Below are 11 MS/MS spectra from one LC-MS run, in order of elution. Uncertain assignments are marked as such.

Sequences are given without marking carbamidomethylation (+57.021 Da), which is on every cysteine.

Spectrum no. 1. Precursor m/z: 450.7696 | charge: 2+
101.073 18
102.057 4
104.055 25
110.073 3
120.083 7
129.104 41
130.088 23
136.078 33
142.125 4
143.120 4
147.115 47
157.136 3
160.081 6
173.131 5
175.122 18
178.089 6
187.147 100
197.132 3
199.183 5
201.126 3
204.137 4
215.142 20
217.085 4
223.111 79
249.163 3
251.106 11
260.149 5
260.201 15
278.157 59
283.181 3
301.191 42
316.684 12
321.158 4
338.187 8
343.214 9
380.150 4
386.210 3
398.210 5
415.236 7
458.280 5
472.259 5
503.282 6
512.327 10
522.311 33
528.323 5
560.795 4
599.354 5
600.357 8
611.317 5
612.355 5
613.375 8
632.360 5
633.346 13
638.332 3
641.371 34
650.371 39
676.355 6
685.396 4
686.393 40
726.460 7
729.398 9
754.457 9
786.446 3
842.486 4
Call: TLSALNPGK
Confidence: 0.99
Interpreted peaks: a2 = 187.147 | y1 = 147.115 | y3 = 301.191 | y1-H2O = 129.104 | y7 = 686.393 | y1-NH3 = 130.088 | b2 = 215.142 | y4 = 415.236 | y5 = 528.323 | y4-NH3 = 398.210 | y2 = 204.137 | b2-H2O = 197.132 | y3-H2O = 283.181 | internal-SALN = 386.210
Apparently also in the isolation window: MTDYLEKEPAR (3+, m/z 451.56): y1 = 175.122 | y3 = 343.214 | y4 = 472.259 | y5 = 600.357 | y6 = 729.398 | y7 = 842.486

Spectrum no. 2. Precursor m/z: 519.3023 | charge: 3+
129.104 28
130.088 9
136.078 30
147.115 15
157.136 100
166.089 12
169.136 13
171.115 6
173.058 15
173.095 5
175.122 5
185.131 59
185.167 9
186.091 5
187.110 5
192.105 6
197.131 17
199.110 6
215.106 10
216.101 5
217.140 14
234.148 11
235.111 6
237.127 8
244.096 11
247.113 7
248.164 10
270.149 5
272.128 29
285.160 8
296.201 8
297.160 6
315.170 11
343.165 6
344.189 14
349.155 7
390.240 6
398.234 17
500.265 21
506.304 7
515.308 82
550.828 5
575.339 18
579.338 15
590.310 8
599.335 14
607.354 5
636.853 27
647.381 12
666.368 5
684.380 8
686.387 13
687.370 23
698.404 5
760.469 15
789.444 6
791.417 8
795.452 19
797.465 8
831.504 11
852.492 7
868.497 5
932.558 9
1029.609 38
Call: ALVDGAPTAIKEGVSK
Confidence: 0.50
Alternative assignments: ALVDGAPTALKEGVSK (0.50)
Interpreted peaks for the leading candidate: a2 = 157.136 | y10²⁺ = 515.308 | b2 = 185.131 | y10 = 1029.609 | internal-VDG = 272.128 | y1-H2O = 129.104 | y13²⁺ = 636.853 | y1 = 147.115 | internal-DG = 173.058 | y12²⁺ = 579.338 | y7 = 760.469 | y14²⁺ = 686.387 | y6 = 647.381 | y8 = 831.504 | internal-KEG = 315.170 | y2 = 234.148 | internal-DGA = 244.096 | internal-VD = 215.106 | y9 = 932.558 | y1-NH3 = 130.088 | y10-H2O²⁺ = 506.304 | internal-PT = 199.110 | internal-KEG-H2O = 297.160 | internal-PT-CO = 171.115 | internal-VDGA = 343.165 | y4 = 390.240 | y11²⁺ = 550.828 | y4-NH3²⁺ = 187.110 | internal-TA = 173.095 | internal-APT = 270.149
Apparently also in the isolation window: TRPVETLAPGVMQR (3+, m/z 518.96): y1 = 175.122 | b6 = 684.380 | y6 = 687.370 | b7 = 797.465 | b8 = 868.497

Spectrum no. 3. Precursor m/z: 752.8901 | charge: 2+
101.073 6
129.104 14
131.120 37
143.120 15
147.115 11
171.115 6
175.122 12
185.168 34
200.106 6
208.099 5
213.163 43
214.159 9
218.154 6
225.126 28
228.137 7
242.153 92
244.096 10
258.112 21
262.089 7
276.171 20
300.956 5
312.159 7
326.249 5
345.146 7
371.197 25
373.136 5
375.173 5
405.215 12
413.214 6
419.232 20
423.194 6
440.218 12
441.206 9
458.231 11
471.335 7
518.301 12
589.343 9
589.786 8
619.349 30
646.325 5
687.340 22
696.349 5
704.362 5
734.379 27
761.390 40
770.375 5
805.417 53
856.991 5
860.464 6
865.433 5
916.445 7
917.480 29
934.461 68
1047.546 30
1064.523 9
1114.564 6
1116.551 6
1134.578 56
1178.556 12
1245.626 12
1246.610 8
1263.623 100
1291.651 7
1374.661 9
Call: IQESLEADTIETR
Confidence: 0.99
Taxon: Carnobacterium divergens
Interpreted peaks: y11 = 1263.623 | b2 = 242.153 | y8 = 934.461 | y10 = 1134.578 | y7 = 805.417 | y9 = 1047.546 | y5 = 619.349 | b2-NH3 = 225.126 | y6 = 734.379 | b3 = 371.197 | y12-H2O²⁺ = 687.340 | internal-QE = 258.112 | y2 = 276.171 | y4 = 518.301 | b4-H2O = 440.218 | y3 = 405.215 | y1 = 175.122 | b4 = 458.231 | y12-NH3 = 1374.661 | a2 = 214.159 | b4-NH3 = 441.206 | internal-QES = 345.146 | y8-H2O = 916.445 | Imm-Q = 101.073 | y12²⁺ = 696.349
Apparently also in the isolation window: IVINM[Oxidation]GVGDAVSNAK (2+, m/z 752.40): y1 = 147.115 | b2 = 213.163 | y2 = 218.154 | b3 = 326.249 | y4 = 419.232 | y6 = 589.343 | y7 = 704.362 | y8 = 761.390 | y9 = 860.464 | y10 = 917.480 | y11 = 1064.523 | y13 = 1291.651

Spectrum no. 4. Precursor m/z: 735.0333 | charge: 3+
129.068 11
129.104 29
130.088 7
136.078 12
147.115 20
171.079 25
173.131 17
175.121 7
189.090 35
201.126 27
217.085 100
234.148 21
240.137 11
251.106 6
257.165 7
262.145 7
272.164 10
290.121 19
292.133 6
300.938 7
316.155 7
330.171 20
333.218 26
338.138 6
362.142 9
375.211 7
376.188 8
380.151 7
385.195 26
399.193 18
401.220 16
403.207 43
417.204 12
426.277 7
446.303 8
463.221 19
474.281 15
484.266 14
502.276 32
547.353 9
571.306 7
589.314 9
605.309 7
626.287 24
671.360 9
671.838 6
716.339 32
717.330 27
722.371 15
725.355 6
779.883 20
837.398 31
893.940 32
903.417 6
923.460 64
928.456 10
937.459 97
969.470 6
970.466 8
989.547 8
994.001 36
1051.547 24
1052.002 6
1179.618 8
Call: TDISLDDTYQKPTVYSNDK
Confidence: 0.90
Taxon: Carnobacterium divergens
Interpreted peaks: b2 = 217.085 | y16²⁺ = 937.459 | y8 = 923.460 | y17²⁺ = 994.001 | a2 = 189.090 | y15²⁺ = 893.940 | y14²⁺ = 837.398 | y1-H2O = 129.104 | internal-IS = 201.126 | y5 = 626.287 | b3 = 330.171 | y1 = 147.115 | y13²⁺ = 779.883 | y4 = 463.221 | b4-H2O = 399.193 | internal-IS-CO = 173.131 | y12²⁺ = 722.371 | b4 = 417.204 | Imm-Y = 136.078 | y16-H2O²⁺ = 928.456 | internal-DTY-H2O = 362.142 | y3 = 376.188 | y10 = 1179.618 | internal-QK = 257.165 | y1-NH3 = 130.088 | internal-KPTV = 426.277 | y2 = 262.145 | internal-DTY = 380.151 | internal-DIS = 316.155 | internal-YS = 251.106 | internal-YQ = 292.133 | y6 = 725.355

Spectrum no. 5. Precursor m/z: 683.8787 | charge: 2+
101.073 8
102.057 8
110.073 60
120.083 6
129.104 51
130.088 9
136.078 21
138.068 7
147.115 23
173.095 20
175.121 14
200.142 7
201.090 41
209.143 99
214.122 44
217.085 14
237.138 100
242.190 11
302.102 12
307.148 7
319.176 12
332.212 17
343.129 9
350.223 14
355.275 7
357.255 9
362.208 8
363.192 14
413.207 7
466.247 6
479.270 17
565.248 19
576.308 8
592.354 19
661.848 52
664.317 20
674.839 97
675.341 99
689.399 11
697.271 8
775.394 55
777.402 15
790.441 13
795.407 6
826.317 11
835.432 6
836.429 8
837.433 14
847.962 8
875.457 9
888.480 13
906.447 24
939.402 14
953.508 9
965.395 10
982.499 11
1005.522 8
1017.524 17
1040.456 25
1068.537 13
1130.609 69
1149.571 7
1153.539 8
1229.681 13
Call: HVIEIPLSDSEK
Confidence: 0.90
Taxon: Carnobacterium divergens
Interpreted peaks: b2 = 237.138 | a2 = 209.143 | y10 = 1130.609 | Imm-H = 110.073 | y7 = 775.394 | y1-H2O = 129.104 | y1 = 147.115 | b5 = 592.354 | b4 = 479.270 | y9 = 1017.524 | b3-H2O = 332.212 | y3 = 363.192 | b3 = 350.223 | internal-SE = 217.085 | y8 = 888.480 | y11 = 1229.681 | y1-NH3 = 130.088 | Imm-E = 102.057 | internal-PLSD = 413.207
Apparently also in the isolation window: AEVDYTIDVQSK (2+, m/z 684.35): b2 = 201.090 | y3 = 362.208 | y5 = 576.308 | y7 = 790.441 | y8 = 953.508 | y9 = 1068.537

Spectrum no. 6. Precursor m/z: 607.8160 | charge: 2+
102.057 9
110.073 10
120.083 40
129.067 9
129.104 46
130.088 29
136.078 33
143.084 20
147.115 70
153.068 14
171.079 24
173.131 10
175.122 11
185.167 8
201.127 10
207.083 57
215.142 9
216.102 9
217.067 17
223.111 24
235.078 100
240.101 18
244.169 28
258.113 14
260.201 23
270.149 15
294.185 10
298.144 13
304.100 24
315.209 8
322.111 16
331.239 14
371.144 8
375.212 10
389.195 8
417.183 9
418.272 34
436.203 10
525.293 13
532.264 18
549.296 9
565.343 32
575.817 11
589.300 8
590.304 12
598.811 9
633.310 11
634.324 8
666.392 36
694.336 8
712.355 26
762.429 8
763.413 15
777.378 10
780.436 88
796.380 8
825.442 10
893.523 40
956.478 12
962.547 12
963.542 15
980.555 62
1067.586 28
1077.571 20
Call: M[Oxidation]SSLNTFSAIK
Confidence: 0.99
Taxon: Carnobacterium divergens
Interpreted peaks: b2 = 235.078 | y7 = 780.436 | y1 = 147.115 | y9 = 980.555 | a2 = 207.083 | y1-H2O = 129.104 | Imm-F = 120.083 | y8 = 893.523 | y6 = 666.392 | y4 = 418.272 | y5 = 565.343 | y1-NH3 = 130.088 | y10 = 1067.586 | b2-CH4SO = 171.079 | b3-H2O = 304.100 | y2 = 260.201 | b2-H2O = 217.067 | b3 = 322.111 | y7-NH3 = 763.413 | y3 = 331.239 | y10-H2O²⁺ = 525.293 | y9-H2O = 962.547 | parent-CH4SO²⁺ = 575.817 | internal-SL = 201.127 | internal-SL-CO = 173.131 | parent-H2O²⁺ = 598.811 | internal-NT = 216.102 | b4-H2O = 417.183 | y7-H2O = 762.429
Apparently also in the isolation window: EQMIYICTR (2+, m/z 607.30): y1 = 175.122 | b2 = 258.113 | y3 = 436.203 | y5 = 712.355 | y6 = 825.442 | y7 = 956.478

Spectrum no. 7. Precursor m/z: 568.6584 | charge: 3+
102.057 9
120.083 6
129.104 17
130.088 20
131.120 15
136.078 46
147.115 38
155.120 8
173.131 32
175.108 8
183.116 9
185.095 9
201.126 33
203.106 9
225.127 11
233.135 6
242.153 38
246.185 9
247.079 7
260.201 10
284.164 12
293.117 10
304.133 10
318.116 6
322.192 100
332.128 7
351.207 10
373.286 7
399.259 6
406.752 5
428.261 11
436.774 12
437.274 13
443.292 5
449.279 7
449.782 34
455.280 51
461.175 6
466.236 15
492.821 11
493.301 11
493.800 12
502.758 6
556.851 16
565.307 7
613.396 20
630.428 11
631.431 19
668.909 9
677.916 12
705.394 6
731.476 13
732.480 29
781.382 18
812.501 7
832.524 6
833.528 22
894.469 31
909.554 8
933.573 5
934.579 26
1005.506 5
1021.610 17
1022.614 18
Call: EGYELQVSRPSVIVK
Confidence: 0.90
Taxon: Carnobacterium divergens
Interpreted peaks: Imm-Y = 136.078 | y1 = 147.115 | y1-NH3 = 130.088 | y11²⁺ = 613.396 | y1-H2O = 129.104 | y10²⁺ = 556.851 | y12²⁺ = 677.916 | y9²⁺ = 492.821 | y2 = 246.185 | y12-H2O²⁺ = 668.909 | a1 = 102.057 | b3-H2O = 332.128 | b4-H2O = 461.175
Apparently also in the isolation window: LSTTTGSILIK (2+, m/z 567.35): b2 = 201.126 | y2 = 260.201 | y3 = 373.286 | y6 = 630.428 | y7 = 731.476 | y8 = 832.524 | y9 = 933.573

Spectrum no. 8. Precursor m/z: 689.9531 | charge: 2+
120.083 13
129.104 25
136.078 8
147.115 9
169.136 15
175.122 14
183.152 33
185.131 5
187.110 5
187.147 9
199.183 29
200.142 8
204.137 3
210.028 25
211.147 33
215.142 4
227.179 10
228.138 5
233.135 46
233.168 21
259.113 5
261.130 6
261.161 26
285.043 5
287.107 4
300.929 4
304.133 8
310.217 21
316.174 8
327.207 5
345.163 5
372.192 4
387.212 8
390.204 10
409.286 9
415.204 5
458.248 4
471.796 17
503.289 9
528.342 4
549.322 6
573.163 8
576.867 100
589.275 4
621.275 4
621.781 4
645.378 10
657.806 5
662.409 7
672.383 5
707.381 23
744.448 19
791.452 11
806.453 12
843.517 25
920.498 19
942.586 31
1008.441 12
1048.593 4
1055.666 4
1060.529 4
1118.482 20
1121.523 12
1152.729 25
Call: LIPIVVVNKIDR
Confidence: 0.99
Taxon: Carnobacterium divergens
Interpreted peaks: y10²⁺ = 576.867 | y8 = 942.586 | a2 = 199.183 | y10 = 1152.729 | y7 = 843.517 | internal-PIV = 310.217 | y6 = 744.448 | y8²⁺ = 471.796 | y1 = 175.122 | y5 = 645.378 | b2 = 227.179 | internal-PIVV = 409.286 | y9 = 1055.666 | y9²⁺ = 528.342

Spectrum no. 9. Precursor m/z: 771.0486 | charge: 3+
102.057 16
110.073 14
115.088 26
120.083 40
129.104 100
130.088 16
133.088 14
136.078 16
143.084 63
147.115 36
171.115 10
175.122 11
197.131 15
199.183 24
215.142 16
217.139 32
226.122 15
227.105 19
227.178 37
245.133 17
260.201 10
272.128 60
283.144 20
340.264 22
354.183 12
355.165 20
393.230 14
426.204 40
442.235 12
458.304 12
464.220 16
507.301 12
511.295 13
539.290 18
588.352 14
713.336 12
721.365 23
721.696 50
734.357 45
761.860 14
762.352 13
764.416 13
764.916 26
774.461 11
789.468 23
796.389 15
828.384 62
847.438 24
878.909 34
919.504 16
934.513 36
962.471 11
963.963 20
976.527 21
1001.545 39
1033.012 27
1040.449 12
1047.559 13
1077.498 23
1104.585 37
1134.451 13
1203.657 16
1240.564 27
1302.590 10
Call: AAELGITPQQYVDDM[Oxidation]AADMKK
Confidence: 0.75
Alternative assignments: AAELGITPQQYVDDMAADM[Oxidation]KK (0.10)
Taxon: Carnobacterium divergens
Interpreted peaks for the leading candidate: y1-H2O = 129.104 | b2 = 143.084 | y14²⁺ = 828.384 | b3 = 272.128 | y1 = 147.115 | y15²⁺ = 878.909 | a2 = 115.088 | y17²⁺ = 963.963 | y1-NH3 = 130.088 | Imm-Y = 136.078 | Imm-E = 102.057 | y14-CH4SO²⁺ = 796.389 | internal-PQQ = 354.183 | y9 = 1040.449 | b5 = 442.235 | y11 = 1302.590
Apparently also in the isolation window: IIIVGAGPGVGYEVAK (2+, m/z 771.96): b2 = 227.178 | b3 = 340.264 | y9 = 919.504 | y10 = 976.527 | y11 = 1047.559 | y12 = 1104.585 | y13 = 1203.657

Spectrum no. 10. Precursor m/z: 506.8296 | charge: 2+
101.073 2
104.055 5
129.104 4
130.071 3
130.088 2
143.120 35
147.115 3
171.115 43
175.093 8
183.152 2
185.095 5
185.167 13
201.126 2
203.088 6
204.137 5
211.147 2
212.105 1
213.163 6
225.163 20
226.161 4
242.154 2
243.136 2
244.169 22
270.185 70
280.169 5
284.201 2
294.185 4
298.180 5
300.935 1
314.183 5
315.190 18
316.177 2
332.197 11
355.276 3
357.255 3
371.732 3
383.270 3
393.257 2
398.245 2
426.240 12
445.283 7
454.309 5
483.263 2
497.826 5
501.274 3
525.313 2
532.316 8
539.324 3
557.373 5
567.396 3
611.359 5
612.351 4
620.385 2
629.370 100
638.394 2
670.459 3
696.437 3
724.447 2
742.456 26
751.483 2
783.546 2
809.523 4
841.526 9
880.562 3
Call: QTLLSILPK
Confidence: 0.99
Interpreted peaks: y5-H2O²⁺ = 270.185 | y2 = 244.169 | y5 = 557.373 | parent-H2O²⁺ = 497.826 | y2-H2O = 226.161 | y1-H2O = 129.104 | y7-H2O²⁺ = 383.270 | y1 = 147.115 | y6 = 670.459 | y3 = 357.255 | b7-H2O = 751.483 | y7 = 783.546 | b6-H2O = 638.394 | a1 = 101.073 | b5-H2O = 525.313 | y1-NH3 = 130.088 | b2-H2O = 212.105

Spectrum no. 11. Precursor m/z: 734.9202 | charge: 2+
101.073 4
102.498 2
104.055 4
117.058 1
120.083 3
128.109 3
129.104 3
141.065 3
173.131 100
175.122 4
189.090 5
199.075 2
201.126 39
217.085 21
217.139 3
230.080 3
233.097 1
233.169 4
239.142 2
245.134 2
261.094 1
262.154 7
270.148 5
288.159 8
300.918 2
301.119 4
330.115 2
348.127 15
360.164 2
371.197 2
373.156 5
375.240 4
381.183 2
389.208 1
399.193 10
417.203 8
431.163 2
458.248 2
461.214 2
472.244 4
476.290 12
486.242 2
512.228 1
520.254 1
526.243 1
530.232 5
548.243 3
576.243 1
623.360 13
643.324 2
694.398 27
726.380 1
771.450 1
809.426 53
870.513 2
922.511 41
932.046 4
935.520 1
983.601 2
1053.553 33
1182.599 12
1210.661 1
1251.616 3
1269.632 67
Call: [Gln->pyro-Glu]-QFNLLVERPELK
Confidence: 0.90
Interpreted peaks: b7-H2O = 809.426 | b3 = 373.156 | Imm-Q = 101.073 | y1-H2O = 129.104 | Imm-F = 120.083 | y7 = 870.513 | b4 = 486.242 | a4 = 458.248 | y8 = 983.601 | y6 = 771.450
Apparently also in the isolation window: TVSEMIDAFTISR (2+, m/z 735.38): y1 = 175.122 | b2 = 201.126 | y2 = 262.154 | b3 = 288.159 | y3 = 375.240 | b4 = 417.203 | y4 = 476.290 | b5 = 548.243 | y5 = 623.360 | y6 = 694.398 | y8 = 922.511 | y9 = 1053.553 | y10 = 1182.599 | y11 = 1269.632

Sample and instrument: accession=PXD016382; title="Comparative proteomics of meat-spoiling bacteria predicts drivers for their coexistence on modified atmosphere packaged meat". Experimental condition: material: bacterial cells; medium: meat simulation medium; time: exponential growth phase. Proteins were digested with trypsin. The peptide ions were fragmented by HCD; the mass spectrometer was Q Exactive HF-X.